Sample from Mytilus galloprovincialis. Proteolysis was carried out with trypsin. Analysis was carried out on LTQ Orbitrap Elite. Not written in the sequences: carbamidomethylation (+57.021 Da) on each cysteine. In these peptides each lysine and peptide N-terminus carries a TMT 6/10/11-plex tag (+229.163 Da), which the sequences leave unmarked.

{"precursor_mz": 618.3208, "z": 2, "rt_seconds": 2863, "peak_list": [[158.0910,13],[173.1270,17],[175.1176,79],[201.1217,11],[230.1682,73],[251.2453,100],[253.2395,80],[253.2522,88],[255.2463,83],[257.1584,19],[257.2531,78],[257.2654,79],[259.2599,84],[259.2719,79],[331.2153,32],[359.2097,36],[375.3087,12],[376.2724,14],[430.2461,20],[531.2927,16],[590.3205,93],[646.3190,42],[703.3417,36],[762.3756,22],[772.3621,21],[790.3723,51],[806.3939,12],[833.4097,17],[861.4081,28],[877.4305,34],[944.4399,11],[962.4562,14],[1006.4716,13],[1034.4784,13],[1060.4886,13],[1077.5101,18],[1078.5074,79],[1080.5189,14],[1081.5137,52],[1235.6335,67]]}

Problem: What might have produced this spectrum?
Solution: EATDGSATVR
ID confidence: near certain, 99%
Runners-up: none close

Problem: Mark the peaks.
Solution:
| m/z | ion |
|---|---|
| 158.0910 | y1-NH3 |
| 175.1176 | y1 |
| 230.1682 | intact tag |
| 257.1584 | y2-NH3 |
| 331.2153 | a1 |
| 359.2097 | b1 |
| 430.2461 | b2 |
| 531.2927 | b3 |
| 590.3205 | y6 |
| 646.3190 | b4 |
| 703.3417 | b5 |
| 762.3756 | a6 |
| 772.3621 | b6-H2O |
| 790.3723 | b6 |
| 806.3939 | y8 |
| 833.4097 | a7 |
| 861.4081 | b7 |
| 877.4305 | y9 |
| 944.4399 | b8-H2O |
| 962.4562 | b8 |
| 1235.6335 | p |